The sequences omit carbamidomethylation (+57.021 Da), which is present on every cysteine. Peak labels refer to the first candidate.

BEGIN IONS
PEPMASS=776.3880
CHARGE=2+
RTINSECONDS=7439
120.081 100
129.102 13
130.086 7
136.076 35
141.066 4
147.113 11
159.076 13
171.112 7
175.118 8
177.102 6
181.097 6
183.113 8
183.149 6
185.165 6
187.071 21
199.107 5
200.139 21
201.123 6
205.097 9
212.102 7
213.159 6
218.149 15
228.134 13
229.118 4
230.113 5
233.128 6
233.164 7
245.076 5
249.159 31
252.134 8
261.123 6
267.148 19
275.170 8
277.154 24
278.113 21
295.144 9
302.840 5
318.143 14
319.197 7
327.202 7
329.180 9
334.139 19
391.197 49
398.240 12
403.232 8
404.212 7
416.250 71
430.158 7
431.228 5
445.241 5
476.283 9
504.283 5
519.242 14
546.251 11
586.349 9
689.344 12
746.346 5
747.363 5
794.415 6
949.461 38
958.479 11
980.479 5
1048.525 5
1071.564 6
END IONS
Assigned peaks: 120.08 immonium F, 129.10 y1-H2O, 130.09 y1-NH3, 147.11 y1, 159.08 a2, 187.07 b2, 200.14 y2-H2O, 201.12 y2-NH3, 218.15 y2, 319.20 y3, 334.14 b3, 398.24 y4-H2O, 416.25 y4, 430.16 int DEQG, 586.35 y6, 958.48 y9, 1071.56 y10
Top candidate: GEFFLDEQGLPTAK
Posterior probability: 99%
Calculated mass: 1550.7617 Da
Explained intensity: 41%
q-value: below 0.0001
Protein: DUF2498 family protein (PMI1335, B4EW26)
Organism: Proteus mirabilis
Order not shown by the fragments: G1-E2, D6-Q8, G9-L10
Apparently also in the isolation window: LYNIVPYGIDEAGK [z=2] - 275.17 y3, 277.15 b2, 391.20 b3, 404.21 y4, 504.28 b4, 519.24 y5, 689.34 y7, 949.46 y9, 1048.53 y10

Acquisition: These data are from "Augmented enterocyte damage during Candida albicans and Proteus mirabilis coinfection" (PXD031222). The study covers Candida albicans and Proteus mirabilis HI4320. Sample conditions: strain: HI4320; medium: KBM cell culture medium; treatment: none (unconditioned medium); time: 5 h. The enzyme used for digestion was trypsin. The mass spectrometer used for acquisition was Q Exactive HF.